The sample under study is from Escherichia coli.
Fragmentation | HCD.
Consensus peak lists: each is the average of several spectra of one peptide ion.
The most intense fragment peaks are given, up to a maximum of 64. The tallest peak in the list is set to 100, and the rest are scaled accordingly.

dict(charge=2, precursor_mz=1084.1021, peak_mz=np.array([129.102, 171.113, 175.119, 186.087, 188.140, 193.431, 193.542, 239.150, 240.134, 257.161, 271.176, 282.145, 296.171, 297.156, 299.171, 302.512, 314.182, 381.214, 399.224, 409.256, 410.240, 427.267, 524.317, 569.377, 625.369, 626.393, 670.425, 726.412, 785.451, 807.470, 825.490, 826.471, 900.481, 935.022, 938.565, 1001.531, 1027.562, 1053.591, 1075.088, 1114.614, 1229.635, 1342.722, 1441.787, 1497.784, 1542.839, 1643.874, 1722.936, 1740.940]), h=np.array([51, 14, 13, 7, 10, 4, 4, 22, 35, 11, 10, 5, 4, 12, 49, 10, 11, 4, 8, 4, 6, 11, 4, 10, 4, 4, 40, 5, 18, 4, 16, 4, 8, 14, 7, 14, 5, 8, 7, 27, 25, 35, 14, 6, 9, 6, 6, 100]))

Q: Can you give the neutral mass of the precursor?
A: The calculation (m/z − 1.00728) × 2 returns 2166.190 Da.

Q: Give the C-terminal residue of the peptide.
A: The residue is arginine (R).

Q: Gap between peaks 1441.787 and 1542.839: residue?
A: For a gap of 101.052, the match is threonine (T), with residue mass 101.048.

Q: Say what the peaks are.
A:
| m/z | ion |
|---|---|
| 175.119 | y1 +R |
| 569.377 | y5 |
| 670.425 | y6 +T |
| 785.451 | y7 +D |
| 900.481 | y8 +D |
| 1001.531 | y9 +T |
| 1114.614 | y10 +L |
| 1229.635 | y11 +D |
| 1342.722 | y12 +I |
| 1441.787 | y13 +V |
| 1542.839 | y14 +T |
| 1643.874 | y15 +T |
| 1740.940 | y16 +P |
| 935.022 | y17^2 +K |
| 1027.562 | y19^2 +GQ |
| 171.113 | b2 +LG |
| 299.171 | b3 +Q |
| 427.267 | b4 +K |
| 524.317 | b5 +P |
| 625.369 | b6 +T |
| 726.412 | b7 +T |
| 825.490 | b8 +V |
| 938.565 | b9 +I |
| 1053.591 | b10 +D |
| 1497.784 | b14 |
| 257.161 | y2-NH3 |
| 1722.936 | y16-H2O |
| 282.145 | b3-NH3 |
| 409.256 | b4-H2O |
| 410.240 | b4-NH3 |
| 807.470 | b8-H2O |
| 271.176 | a3 |
| 1075.088 | precursor-H2O^2 |
| 186.087 | int(GQ) |
| 314.182 | int(GQK) |
| 399.224 | int(PTTV) |

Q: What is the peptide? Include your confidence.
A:
* LGQKPTTVIDLTDDTPVVVR: firm, 99%

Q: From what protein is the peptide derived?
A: Uncharacterized protein YciO (yciO, P0AFR4), residues 177 to 196.

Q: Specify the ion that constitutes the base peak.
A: The peak at m/z 1740.940 is y16: the last 16 residues (PTTVIDLTDDTPVVVR), charge 1+.

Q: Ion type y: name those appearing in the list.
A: y1, y5, y6, y7, y8, y9, y10, y11, y12, y13, y14, y15, y16, y17 and y19.